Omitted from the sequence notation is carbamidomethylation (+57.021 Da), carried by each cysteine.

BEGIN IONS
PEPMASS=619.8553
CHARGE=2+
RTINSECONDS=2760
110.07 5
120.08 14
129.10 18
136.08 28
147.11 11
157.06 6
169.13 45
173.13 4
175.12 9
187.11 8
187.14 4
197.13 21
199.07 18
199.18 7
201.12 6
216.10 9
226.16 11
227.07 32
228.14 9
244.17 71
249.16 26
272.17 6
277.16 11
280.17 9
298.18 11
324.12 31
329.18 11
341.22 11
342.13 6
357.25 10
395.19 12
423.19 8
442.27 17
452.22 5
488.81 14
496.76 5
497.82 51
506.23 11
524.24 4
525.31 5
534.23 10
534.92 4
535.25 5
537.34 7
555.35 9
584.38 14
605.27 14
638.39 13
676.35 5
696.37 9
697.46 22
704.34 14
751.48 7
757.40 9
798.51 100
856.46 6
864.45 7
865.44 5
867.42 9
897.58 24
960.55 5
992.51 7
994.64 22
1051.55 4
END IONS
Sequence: (+42.01)-SDPVTLNLLPK
Confidence: firm, 99%
Theoretical neutral mass: 1237.6918 Da; Error: +3.4 ppm; Share of listed intensity explained: 67%; Bond coverage: 8 of 10
Annotation:
129.10	y(1)-H2O
147.11	y(1)
169.13	internal PV-CO
173.13	internal VT-CO
197.13	internal PV
201.12	internal VT
226.16	y(2)-H2O
227.07	b(2)-H2O
228.14	internal LN
244.17	y(2)
280.17	internal PVT-H2O
298.18	internal PVT
324.12	b(3)-H2O
329.18	internal TLN
341.22	internal LNL
342.13	b(3)
357.25	y(3)
423.19	b(4)-H2O
442.27	internal TLNL
488.81	y(9)-H2O++
497.82	y(9)++
524.24	b(5)-H2O
525.31	internal PVTLN
584.38	y(5)
638.39	internal PVTLNL
697.46	y(6)
798.51	y(7)
864.45	b(8)-H2O
865.44	b(8)-NH3
897.58	y(8)
994.64	y(9)

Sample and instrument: Origin (species): Homo sapiens. The protein sample was treated with trypsin for digestion. Peptide fragmentation: HCD.